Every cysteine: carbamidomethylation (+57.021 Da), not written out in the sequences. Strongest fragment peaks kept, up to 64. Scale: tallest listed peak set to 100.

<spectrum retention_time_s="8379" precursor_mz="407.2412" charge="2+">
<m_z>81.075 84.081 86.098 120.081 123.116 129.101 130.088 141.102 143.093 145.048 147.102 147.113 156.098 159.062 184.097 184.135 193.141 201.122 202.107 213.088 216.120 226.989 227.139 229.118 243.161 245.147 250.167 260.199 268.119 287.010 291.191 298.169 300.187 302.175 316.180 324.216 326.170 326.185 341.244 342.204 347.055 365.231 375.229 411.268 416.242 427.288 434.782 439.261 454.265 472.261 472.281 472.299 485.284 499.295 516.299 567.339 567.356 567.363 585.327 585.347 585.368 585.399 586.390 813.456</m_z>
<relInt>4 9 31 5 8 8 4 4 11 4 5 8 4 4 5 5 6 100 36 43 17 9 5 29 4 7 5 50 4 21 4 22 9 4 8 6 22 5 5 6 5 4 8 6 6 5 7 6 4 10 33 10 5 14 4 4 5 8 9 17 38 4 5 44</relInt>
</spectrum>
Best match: DLLPDIK
Assignment confidence: confident, 99%
Other possibilities: none close
PTMs: none
Error: +4.3 ppm
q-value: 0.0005
Measured neutral mass: 812.468 Da
Assigned peaks:
  84.08 imm(K-17)
  86.10 imm(L/I)
  129.10 y1-18
  130.09 y1-17
  147.11 y1
  201.12 a2
  213.09 int PD
  229.12 b2
  260.20 y2
  326.17 int LPD
  342.20 b3
  375.23 y3
  411.27 a4
  439.26 b4
  454.27 y4-18
  472.28 y4
  567.36 y5-18
  585.37 y5

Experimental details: Sampled organism(s): Xenopus laevis. Proteins were digested with trypsin.